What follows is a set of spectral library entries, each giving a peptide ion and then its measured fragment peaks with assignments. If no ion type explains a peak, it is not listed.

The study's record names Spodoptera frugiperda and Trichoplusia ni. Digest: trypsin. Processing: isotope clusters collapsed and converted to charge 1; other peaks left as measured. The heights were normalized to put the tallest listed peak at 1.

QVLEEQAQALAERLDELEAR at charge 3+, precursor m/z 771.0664
'175.118' '0.03' y1, '200.140' '0.14' a2,
'210.124' '0.06' b2-18, '228.135' '0.05' b2,
'243.134' '0.05' LE internal, '246.157' '0.09' y2,
'324.190' '0.05' b3-17, '488.285' '0.02' y4,
'617.323' '0.08' y5, '1201.611' '0.05' y10,
'1314.701' '0.05' y11, '1385.745' '0.11' y12,
'1496.758' '0.12' y13-17, '1513.804' '0.15' y13,
'1584.836' '0.27' y14, '1695.870' '0.06' y15-17,
'1712.892' '0.27' y15, '1823.930' '0.03' b16,
'1841.938' '0.42' y16, '1953.962' '0.10' y17-17,
'1970.979' '0.55' y17, '2084.063' '1.00' y18,
'2183.132' '0.06' y19
How sure: almost certain, 99%

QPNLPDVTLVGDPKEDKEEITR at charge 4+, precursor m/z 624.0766
'175.119' '0.03' y1, '185.092' '0.02' PD-28 internal,
'209.092' '0.02' b2-17, '213.088' '0.06' PD internal,
'226.155' '0.02' PK internal, '312.155' '0.04' PDV internal,
'323.135' '0.25' b3-17, '413.203' '0.01' PDVT internal,
'435.234' '0.03' b4-18, '436.220' '0.02' b4-17,
'647.321' '0.14' b6-18, '665.335' '0.01' b6,
'746.385' '0.05' b7-18, '764.395' '0.01' b7,
'814.930' '0.14' y14(2+), '847.428' '0.09' b8-18,
'890.454' '0.04' y7, '960.516' '0.04' b9-18,
'972.501' '0.04' y17(2+), '1019.509' '0.06' y8,
'1147.595' '0.04' y9, '1244.651' '1.00' y10,
'1416.698' '0.27' y12, '1515.761' '0.37' y13,
'1729.895' '0.28' y15, '1828.958' '0.05' y16,
'2041.040' '0.11' y18
How sure: almost certain, 99%

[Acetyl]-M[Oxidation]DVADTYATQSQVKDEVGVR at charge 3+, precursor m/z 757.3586
'175.119' '0.11' y1, '190.053' '1.00' b1,
'305.081' '0.74' b2, '376.154' '0.16' a3,
'404.148' '0.18' b3, '559.311' '0.09' y5,
'708.876' '0.13' y13(2+), '709.384' '0.14' y13(2+) isotope,
'790.411' '0.17' y14(2+), '802.437' '0.10' y7,
'840.931' '0.13' y15(2+), '898.441' '0.16' y16(2+),
'901.508' '0.12' y8, '1041.022' '0.12' y19(2+),
'1116.607' '0.50' y10, '1345.715' '0.51' y12,
'1416.732' '0.17' y13, '1866.918' '0.81' y17
How sure: almost certain, 99%

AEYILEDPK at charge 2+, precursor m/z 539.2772
'129.102' '0.20' y1-18, '136.076' '0.47' Imm-Y,
'147.113' '0.07' y1, '173.092' '0.56' a2,
'201.087' '0.98' b2, '244.166' '1.00' y2,
'358.162' '0.08' LED internal, '359.191' '0.07' y3,
'364.152' '0.28' b3, '488.236' '0.07' y4,
'601.318' '0.59' y5, '714.402' '0.31' y6,
'877.468' '0.66' y7
How sure: almost certain, 99%

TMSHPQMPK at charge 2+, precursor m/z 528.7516
'129.102' '0.06' y1-18, '147.112' '0.07' y1,
'197.104' '0.10' SH-28 internal, '205.101' '0.41' a2,
'225.098' '0.14' SH internal, '226.119' '0.13' PQ internal,
'226.155' '0.08' y2-18, '233.096' '0.14' b2,
'244.166' '0.38' y2, '341.652' '0.02' b6(2+),
'357.159' '0.18' PQM internal, '375.206' '0.13' y3,
'429.190' '0.12' a4, '439.175' '0.07' b4-18,
'450.209' '0.02' SHPQ internal, '457.187' '0.13' b4,
'503.268' '0.02' y4, '600.318' '1.00' y5,
'682.304' '0.16' b6, '737.374' '0.16' y6,
'785.343' '0.12' a7, '795.325' '0.05' b7-18,
'806.393' '0.02' y7-18, '813.340' '0.25' b7,
'824.409' '0.74' y7, '955.446' '0.13' y8,
'1056.496' '0.69' precursor
How sure: almost certain, 99%